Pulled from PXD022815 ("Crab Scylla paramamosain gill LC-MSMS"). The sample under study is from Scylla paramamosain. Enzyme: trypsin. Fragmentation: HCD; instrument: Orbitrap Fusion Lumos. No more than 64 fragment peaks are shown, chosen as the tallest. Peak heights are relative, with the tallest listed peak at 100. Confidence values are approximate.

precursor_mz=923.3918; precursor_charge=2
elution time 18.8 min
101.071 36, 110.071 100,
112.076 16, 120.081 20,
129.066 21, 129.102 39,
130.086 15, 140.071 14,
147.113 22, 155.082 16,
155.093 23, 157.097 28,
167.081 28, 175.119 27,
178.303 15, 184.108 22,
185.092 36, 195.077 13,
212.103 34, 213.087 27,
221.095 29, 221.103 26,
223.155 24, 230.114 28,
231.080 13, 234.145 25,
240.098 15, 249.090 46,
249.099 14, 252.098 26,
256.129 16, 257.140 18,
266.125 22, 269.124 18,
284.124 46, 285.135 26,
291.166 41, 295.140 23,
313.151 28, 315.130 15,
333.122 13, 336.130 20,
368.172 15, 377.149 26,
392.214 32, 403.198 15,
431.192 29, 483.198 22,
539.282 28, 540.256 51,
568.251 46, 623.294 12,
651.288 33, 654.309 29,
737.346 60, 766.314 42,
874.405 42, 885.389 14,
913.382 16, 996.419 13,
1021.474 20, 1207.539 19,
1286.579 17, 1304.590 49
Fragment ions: 101.07: imm. Q, 110.07: imm. H, 120.08: imm. F, 129.10: y1-H2O, 130.09: y1-NH3, 147.11: y1, 185.09: b2-CH4SO, 221.10: a2, 231.08: b2-H2O, 234.15: y2, 249.09: b2, 256.13: internal-TPG, 284.12: internal-PGE, 291.17: y3, 313.15: b3-CH4SO, 377.15: b3, 392.21: y4, 431.19: internal-PGEF, 539.28: y5, 568.25: internal-PGEFH, 654.31: y6, 737.35: y7-CH4SO, 874.41: y8-CH4SO, 1021.47: y9-CH4SO, 1207.54: y11-CH4SO, 1304.59: y12-CH4SO
Top candidate: M(ox)TQTPGEFHM(ox)DFTGSK
Confidence in the match: 99%
Calculated monoisotopic mass: 1844.7709 Da
Mass error: -1.0 ppm
Bonds covered: 8 of 15
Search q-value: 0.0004
Precursor neutral mass: 1844.769 Da